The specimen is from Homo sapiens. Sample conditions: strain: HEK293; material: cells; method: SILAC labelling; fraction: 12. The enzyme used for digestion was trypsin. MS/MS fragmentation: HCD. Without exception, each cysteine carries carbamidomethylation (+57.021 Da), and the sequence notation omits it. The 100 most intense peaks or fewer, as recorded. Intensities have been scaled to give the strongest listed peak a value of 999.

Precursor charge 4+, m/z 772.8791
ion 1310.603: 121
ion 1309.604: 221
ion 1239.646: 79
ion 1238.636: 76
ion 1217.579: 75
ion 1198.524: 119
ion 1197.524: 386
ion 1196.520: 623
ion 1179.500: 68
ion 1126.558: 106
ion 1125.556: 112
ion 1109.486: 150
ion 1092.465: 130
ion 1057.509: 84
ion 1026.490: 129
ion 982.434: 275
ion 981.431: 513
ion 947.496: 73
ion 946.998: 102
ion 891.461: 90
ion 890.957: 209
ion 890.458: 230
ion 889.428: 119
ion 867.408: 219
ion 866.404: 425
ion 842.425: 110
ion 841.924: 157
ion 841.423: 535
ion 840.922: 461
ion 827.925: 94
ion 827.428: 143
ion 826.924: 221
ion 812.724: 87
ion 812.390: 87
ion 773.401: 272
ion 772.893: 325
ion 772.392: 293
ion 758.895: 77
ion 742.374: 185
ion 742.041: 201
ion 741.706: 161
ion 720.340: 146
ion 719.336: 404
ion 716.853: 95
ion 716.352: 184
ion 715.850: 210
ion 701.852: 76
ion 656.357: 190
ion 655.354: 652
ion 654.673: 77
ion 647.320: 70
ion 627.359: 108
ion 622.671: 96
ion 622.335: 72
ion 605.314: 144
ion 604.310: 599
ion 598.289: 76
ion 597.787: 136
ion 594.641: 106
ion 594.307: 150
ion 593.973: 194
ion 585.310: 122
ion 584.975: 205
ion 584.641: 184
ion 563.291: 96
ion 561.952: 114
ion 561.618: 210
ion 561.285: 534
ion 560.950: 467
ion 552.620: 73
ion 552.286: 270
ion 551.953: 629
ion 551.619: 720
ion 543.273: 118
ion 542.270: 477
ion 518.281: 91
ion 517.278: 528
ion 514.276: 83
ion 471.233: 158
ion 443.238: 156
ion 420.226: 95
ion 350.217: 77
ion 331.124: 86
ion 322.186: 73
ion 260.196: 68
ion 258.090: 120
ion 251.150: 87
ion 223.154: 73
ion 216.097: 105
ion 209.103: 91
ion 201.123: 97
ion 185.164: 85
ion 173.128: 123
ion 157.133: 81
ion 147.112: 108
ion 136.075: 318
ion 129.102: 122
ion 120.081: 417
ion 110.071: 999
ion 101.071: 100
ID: LGYHAIPSMSHVHLHVISQDFDSPCLK, 0.99
Bond coverage: 19 of 26
From protein: Aprataxin (APTX, Q7Z2E3)
Peak assignments: y1 (147.112) | y2 (260.196) | y3 (420.226) | y4 (517.278) | y5 (604.310) | y6 (719.336) | y7 (866.404) | y8 (981.431) | y9 (1109.486) | y10 (1196.520) | y11 (1309.604) | y21++ (1217.579) | b4 (471.233) | b5 (542.270) | b6 (655.354) | b10 (1057.509) | b11++ (597.787) | b12++ (647.320) | b13++ (715.850) | b15++ (840.922) | b15+++ (560.950) | b16++ (890.458) | b16+++ (593.973) | b17++ (946.998) | b20+++ (741.706) | y1-H2O (129.102) | y9-NH3 (1092.465) | y10-NH3 (1179.500) | y15-H2O++ (889.428) | a4 (443.238) | a5 (514.276) | a6 (627.359) | int IS-CO (173.128) | int IS (201.123) | int HA (209.103) | int SQ (216.097) | int HL-CO (223.154) | int HL (251.150) | int PC (258.090) | int HAI (322.186) | int SQD (331.124) | int VHL (350.217) | immonium Q (101.071) | immonium H (110.071) | immonium F (120.081) | immonium Y (136.075) | y4 isotope (518.281) | b5 isotope (543.273) | b15+++ isotope (561.285) | b15+++ 2nd isotope (561.618) | b15+++ 3rd isotope (561.952) | b16+++ isotope (594.307) | b16+++ 2nd isotope (594.641) | b11++ isotope (598.289) | y5 isotope (605.314) | b6 isotope (656.357) | b13++ isotope (716.352) | b13++ 2nd isotope (716.853) | y6 isotope (720.340) | b20+++ isotope (742.041) | b20+++ 2nd isotope (742.374) | b15++ isotope (841.423) | b15++ 2nd isotope (841.924) | b15++ 3rd isotope (842.425) | y7 isotope (867.408) | b16++ isotope (890.957) | b16++ 2nd isotope (891.461) | b17++ isotope (947.496) | y8 isotope (982.434) | y10 isotope (1197.524) | y10 2nd isotope (1198.524) | y11 isotope (1310.603)